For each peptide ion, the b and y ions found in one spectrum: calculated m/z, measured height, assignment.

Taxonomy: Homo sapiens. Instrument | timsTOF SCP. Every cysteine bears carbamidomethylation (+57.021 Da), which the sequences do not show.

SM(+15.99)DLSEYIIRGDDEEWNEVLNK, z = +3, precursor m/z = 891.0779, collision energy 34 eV
350.102/52.4% b3
374.240/5.4% y3
463.186/69.3% b4
550.218/51.2% b5
602.351/45.8% y5
612.800/100.0% b10++
638.296/81.9% y10++
641.311/73.5% b11++
756.338/74.1% b13++
802.371/42.2% y13++
915.455/77.1% y15++
955.408/58.4% b8
996.987/14.5% y16++
1061.508/69.9% y17++
1068.492/80.7% b9
1105.024/86.8% y18++
1161.566/44.6% y19++
1219.079/39.8% y20++

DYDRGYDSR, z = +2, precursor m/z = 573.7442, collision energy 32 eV
262.151/81.9% y2
377.178/66.5% y3
394.124/23.2% b3
540.241/34.1% y4
550.226/40.8% b4
597.263/44.3% y5
607.247/26.5% b5
770.310/15.7% b6
868.391/12.2% y7
885.337/100.0% b7
972.369/19.5% b8

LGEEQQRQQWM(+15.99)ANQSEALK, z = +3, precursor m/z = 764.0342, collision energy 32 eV
300.155/85.3% b3
331.234/20.3% y3
429.198/23.1% b4
460.277/53.1% y4
504.245/56.6% y9++
549.270/100.0% b9++
557.257/32.9% b5
597.285/98.6% y10++
642.310/71.3% b10++
661.314/81.8% y11++
685.315/61.5% b6
715.828/59.4% b11++
725.343/51.8% y12++
789.410/28.7% y7
808.368/49.7% b13++
867.423/33.6% y14++
931.452/58.1% y15++
1072.495/48.2% b18++

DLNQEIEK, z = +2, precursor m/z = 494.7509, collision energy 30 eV
276.155/57.0% y2
343.161/47.2% b3
389.239/94.4% y3
471.220/54.9% b4
518.282/57.8% y4
646.341/52.8% y5
760.384/100.0% y6
842.389/53.5% b7

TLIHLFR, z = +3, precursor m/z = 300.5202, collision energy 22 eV
286.669/72.2% y4++
322.187/64.6% y2
435.271/100.0% y3
572.330/76.7% y4
685.414/72.2% y5

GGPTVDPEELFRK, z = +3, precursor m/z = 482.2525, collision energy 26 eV
282.187/29.5% y4++
346.708/39.4% y5++
412.219/16.1% b5
450.282/37.2% y3
459.756/100.0% y7++
517.269/42.1% y8++
563.366/45.4% y4
566.803/26.0% y9++
617.327/56.3% y10++
665.854/27.1% y11++
692.409/34.7% y5
694.364/26.0% y12++
821.452/18.8% y6
882.384/27.6% b9
918.504/18.8% y7
1033.531/23.5% y8

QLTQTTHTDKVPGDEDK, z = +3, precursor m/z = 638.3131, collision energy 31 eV
242.150/35.5% b2
262.140/16.9% y2
330.645/27.1% y6++
343.198/14.8% b3
391.182/20.0% y3
444.227/31.3% y8++
506.209/22.4% y4
552.264/27.8% y10++
563.231/20.0% y5
577.794/37.4% b10++
620.794/22.8% y11++
627.328/21.9% b11++
660.284/100.0% y6
671.318/23.1% y12++
721.842/31.5% y13++
759.352/14.8% y7
785.871/28.7% y14++
836.395/72.7% y15++
887.447/15.3% y8
892.937/26.3% y16++
911.458/6.4% b8
1002.474/2.6% y9
1103.521/13.4% y10

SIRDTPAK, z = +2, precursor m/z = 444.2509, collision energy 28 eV
315.203/31.8% y3
416.250/24.9% y4
472.251/45.1% b4
531.277/26.7% y5
573.299/100.0% b5
670.352/24.9% b6
687.378/24.2% y6
741.389/35.7% b7